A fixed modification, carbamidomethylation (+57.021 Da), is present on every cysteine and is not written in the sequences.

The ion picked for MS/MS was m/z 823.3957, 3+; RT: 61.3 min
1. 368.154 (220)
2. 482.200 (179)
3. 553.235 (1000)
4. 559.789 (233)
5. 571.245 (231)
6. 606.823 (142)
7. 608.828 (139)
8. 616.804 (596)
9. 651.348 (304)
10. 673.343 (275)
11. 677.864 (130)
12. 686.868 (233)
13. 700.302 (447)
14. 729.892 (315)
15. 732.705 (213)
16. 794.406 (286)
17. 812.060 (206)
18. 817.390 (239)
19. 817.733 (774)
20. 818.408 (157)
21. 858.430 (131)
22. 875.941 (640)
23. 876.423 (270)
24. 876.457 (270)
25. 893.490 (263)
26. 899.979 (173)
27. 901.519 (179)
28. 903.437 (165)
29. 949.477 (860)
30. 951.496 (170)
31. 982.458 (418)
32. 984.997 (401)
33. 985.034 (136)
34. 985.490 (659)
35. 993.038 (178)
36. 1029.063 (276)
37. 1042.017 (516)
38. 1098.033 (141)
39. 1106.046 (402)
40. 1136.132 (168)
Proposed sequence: EQQNAFYEILHLPN[-17.0265]LNEEQR (long shot, 30%) or EQQNAFYEILHLPNLN[-17.0265]EEQR (long shot, 30%) or EQQNAFYEILHLPNLNEEQ[-17.0265]R (long shot, 15%) or other (long shot, 25%)
Too few site-determining ions to place the modification firmly.
Neutral mass: 2467.165 Da
Peak annotations for the leading candidate:
ion	m/z
b3-H2O	368.154
b4-H2O	482.200
b5-H2O	553.235
b5	571.245
y10²⁺	616.804
y11²⁺	673.343
b6-H2O	700.302
y12²⁺	729.892
y13²⁺	794.406
parent-H2O³⁺	817.390
parent-NH3³⁺	817.733
y14²⁺	875.941
y15²⁺	949.477
y8	982.458
y16²⁺	984.997
y16²⁺ isotope	985.490
y17²⁺	1042.017
y18²⁺	1106.046

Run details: Origin (species): Candidatus Lokiarchaeum ossiferum. enzyme=trypsin. Instrument for these spectra: timsTOF HT.